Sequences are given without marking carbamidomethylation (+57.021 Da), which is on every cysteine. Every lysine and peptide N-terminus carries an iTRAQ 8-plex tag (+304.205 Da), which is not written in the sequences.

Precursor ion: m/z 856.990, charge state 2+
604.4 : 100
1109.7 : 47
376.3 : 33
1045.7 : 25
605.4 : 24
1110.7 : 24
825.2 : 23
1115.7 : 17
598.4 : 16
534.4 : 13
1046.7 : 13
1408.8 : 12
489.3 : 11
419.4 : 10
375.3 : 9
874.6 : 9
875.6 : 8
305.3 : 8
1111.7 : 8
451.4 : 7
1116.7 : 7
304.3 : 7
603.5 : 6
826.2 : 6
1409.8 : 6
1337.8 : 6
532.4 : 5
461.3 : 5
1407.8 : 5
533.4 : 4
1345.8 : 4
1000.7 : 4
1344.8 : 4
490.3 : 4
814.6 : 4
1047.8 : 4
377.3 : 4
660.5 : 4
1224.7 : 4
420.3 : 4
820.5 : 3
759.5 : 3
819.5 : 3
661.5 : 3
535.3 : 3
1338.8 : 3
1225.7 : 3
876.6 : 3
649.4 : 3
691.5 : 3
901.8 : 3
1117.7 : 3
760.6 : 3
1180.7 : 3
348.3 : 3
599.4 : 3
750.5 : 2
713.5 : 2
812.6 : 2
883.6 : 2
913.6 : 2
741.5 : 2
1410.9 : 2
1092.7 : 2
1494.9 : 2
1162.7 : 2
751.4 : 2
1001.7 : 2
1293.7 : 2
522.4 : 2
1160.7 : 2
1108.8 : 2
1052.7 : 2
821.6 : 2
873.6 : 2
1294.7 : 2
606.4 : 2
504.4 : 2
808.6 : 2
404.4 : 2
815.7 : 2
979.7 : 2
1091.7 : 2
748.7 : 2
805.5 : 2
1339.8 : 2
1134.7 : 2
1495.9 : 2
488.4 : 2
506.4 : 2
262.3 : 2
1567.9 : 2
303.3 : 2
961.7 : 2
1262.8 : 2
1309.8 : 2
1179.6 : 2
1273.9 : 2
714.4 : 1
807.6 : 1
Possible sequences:
* AIDPSLVDM[Oxidation]K	almost certain
Modifications: oxidation on M9 | Molecular formula: C61[13C]14H129N17[15N]2O23S | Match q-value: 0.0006
Matched peaks: a1+ 348.3, b1+ 376.3, b1+ isotope 377.3, y1+ 451.4, b2+ 489.3, b2+ isotope 490.3, y2+ 598.4, y2+ isotope 599.4, b3+ 604.4, b3+ isotope 605.4, y3+ 713.5, y3+ isotope 714.4, y4+ 812.6, a6+ 873.6, b6-H2O+ 883.6, b7+ 1000.7, b7+ isotope 1001.7, y7-H2O+ 1091.7, y7-NH3+ 1092.7, y7+ 1109.7, y7+ isotope 1110.7, b8+ 1115.7, b8+ isotope 1116.7, y8+ 1224.7, y8+ isotope 1225.7, y9+ 1337.8, y9+ isotope 1338.8

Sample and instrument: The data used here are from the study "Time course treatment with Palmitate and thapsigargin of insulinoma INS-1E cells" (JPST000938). In terms of species, the sample is from Rattus rattus. Sample details: material: INS-1E insulinoma cells; strain: INS-1E. Digestion enzyme: trypsin. The measurements used LTQ Orbitrap Velos as the mass spectrometer and CID for fragmentation. Fragment masses are of low resolution, good to about 0.5 m/z.